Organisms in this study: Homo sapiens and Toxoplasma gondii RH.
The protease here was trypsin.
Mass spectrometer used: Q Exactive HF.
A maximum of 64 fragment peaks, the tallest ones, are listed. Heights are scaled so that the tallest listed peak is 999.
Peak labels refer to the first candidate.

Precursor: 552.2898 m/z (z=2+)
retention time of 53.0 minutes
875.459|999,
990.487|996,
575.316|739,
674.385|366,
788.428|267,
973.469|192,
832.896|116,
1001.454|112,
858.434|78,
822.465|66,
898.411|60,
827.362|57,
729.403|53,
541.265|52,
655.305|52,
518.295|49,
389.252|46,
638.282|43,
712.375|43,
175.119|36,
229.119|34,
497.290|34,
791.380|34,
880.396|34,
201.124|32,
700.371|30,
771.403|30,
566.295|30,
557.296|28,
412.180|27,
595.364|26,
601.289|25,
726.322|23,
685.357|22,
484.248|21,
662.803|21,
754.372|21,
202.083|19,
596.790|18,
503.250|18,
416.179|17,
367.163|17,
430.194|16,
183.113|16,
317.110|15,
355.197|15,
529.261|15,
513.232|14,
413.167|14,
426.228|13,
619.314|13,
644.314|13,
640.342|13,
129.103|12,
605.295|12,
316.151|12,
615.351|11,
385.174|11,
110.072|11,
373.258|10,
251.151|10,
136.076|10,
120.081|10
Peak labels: y1 at 175.119 | y3 at 389.252 | y4 at 518.295 | y5 at 575.316 | y6 at 674.385 | y7 at 788.428 | y8 at 875.459 | y9 at 990.487 | b2 at 229.119 | b3 at 316.151 | b4 at 430.194 | b5 at 529.261 | y7-NH3 at 771.403 | y8-NH3 at 858.434 | y9-NH3 at 973.469 | b4-H2O at 412.180 | b4-NH3 at 413.167 | a2 at 201.124 | internal-SN at 202.083 | internal-DSN at 317.110 | internal-DSNV at 416.179
Top hit: IDSNVGETLR, 0.99
Mods: none
Elemental formula: C45H78N14O18
Theoretical neutral mass: 1102.5619 Da
Precursor mass error: +2.9 ppm
Explained intensity: 76%
Bonds covered: 8 of 9
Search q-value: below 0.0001
Order not shown by the fragments: T8-L9